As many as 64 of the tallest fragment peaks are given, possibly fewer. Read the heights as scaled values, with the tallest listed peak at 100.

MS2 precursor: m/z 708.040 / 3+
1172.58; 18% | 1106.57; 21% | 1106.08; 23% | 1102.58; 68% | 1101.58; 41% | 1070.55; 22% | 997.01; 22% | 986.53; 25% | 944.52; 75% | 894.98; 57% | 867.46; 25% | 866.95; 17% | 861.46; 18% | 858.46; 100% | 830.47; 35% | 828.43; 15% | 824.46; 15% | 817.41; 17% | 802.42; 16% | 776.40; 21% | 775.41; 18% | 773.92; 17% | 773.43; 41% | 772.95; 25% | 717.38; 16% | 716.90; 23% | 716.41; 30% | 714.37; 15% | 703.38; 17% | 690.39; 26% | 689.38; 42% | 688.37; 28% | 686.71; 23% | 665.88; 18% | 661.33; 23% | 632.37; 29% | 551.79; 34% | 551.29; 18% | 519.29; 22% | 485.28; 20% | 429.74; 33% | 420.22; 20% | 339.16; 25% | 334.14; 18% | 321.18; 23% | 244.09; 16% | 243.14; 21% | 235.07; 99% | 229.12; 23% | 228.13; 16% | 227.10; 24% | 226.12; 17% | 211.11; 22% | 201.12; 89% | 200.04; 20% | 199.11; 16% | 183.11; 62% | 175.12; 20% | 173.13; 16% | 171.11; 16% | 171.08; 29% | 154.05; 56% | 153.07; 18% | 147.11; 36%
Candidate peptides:
#1 SM(+15.99)VEDITGLRLLEAASVSSK (fairly confident)
Mods: oxidation on M2 | Theoretical neutral mass: 2121.0987 Da | Share of listed intensity explained: 25% | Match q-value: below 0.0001 | Protein match: Desmoplakin (DSP, P15924) | Taxon: Homo sapiens
Peak annotations: 147.11 is y1+, 171.08 is b2-CH4SO+, 235.07 is b2+, 321.18 is y3+, 334.14 is b3+, 665.88 is y13++, 686.71 is precursor-CH4SO+++, 716.41 is y14++, 772.95 is y15++, 830.47 is y16++, 894.98 is y17++, 944.52 is y18++

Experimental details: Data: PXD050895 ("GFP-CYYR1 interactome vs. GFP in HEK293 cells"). The sample was sourced from Homo sapiens. Proteolytic enzyme: trypsin. Precursors were fragmented using HCD; instrument: Q Exactive HF-X.